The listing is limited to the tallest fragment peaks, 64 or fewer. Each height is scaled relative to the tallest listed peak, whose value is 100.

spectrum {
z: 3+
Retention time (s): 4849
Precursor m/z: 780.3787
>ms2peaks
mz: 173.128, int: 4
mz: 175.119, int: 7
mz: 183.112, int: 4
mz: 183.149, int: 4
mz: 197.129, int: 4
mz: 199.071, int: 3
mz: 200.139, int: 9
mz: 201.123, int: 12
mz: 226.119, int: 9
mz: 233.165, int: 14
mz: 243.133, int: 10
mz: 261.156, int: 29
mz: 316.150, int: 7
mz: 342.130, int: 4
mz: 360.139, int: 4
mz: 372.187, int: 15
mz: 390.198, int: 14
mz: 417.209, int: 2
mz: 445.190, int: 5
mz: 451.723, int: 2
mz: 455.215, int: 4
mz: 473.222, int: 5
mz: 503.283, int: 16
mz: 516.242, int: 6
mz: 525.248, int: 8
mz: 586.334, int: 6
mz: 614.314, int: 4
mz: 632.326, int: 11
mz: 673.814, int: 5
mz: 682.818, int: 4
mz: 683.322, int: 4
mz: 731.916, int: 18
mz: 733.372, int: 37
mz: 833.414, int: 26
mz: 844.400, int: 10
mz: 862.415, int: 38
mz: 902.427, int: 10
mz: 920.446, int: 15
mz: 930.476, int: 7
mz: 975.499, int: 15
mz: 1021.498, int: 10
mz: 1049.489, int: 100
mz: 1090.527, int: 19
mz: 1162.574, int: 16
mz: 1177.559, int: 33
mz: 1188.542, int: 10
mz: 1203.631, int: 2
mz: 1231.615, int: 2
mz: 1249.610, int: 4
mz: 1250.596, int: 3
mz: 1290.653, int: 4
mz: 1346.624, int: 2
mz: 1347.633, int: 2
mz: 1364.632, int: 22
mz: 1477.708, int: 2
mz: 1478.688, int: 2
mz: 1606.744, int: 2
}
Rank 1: FLSRDVDSEISDLETEIENK
Probability: 99%
Modifications: none
Chemical formula: C99H159N25O40
Calculated mass: 2338.1176 Da
Precursor error: -1.4 ppm
Bonds covered: 12 of 19
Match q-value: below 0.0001
Neutral mass: 2338.114 Da
Matched peaks:
| m/z | ion |
|---|---|
| 173.13 | int(LS-CO) |
| 183.11 | int(LS-H2O) |
| 201.12 | int(LS) |
| 233.17 | a2 |
| 243.13 | int(EI) |
| 261.16 | b2 |
| 316.15 | int(ISD) |
| 342.13 | int(ETE-H2O) |
| 360.14 | int(ETE) |
| 372.19 | y3-H2O |
| 390.20 | y3 |
| 417.21 | b7²⁺ |
| 445.19 | int(DSEI) |
| 451.72 | b8-H2O²⁺ |
| 473.22 | int(LETE) |
| 503.28 | y4 |
| 516.24 | b9-H2O²⁺ |
| 525.25 | b9²⁺ |
| 614.31 | y5-H2O |
| 632.33 | y5 |
| 673.81 | b12-H2O²⁺ |
| 682.82 | b12²⁺ |
| 683.32 | b12²⁺ isotope |
| 733.37 | y6 |
| 833.41 | b7 |
| 844.40 | y7-H2O |
| 862.42 | y7 |
| 920.45 | b8 |
| 975.50 | y8 |
| 1021.50 | a9 |
| 1049.49 | b9 |
| 1090.53 | y9 |
| 1162.57 | b10 |
| 1177.56 | y10 |
| 1249.61 | b11 |
| 1290.65 | y11 |
| 1346.62 | b12-H2O |
| 1347.63 | b12-H2O isotope |
| 1364.63 | b12 |
| 1477.71 | b13 |

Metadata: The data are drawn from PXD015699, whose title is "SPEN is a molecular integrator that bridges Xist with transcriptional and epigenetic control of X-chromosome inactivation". The sample is from Mus musculus. Sample details: material: nuclear extract; extract: GFP-trap immunoprecipitate. Proteins were digested with trypsin. Instrument = Q Exactive HF-X; fragmentation = HCD.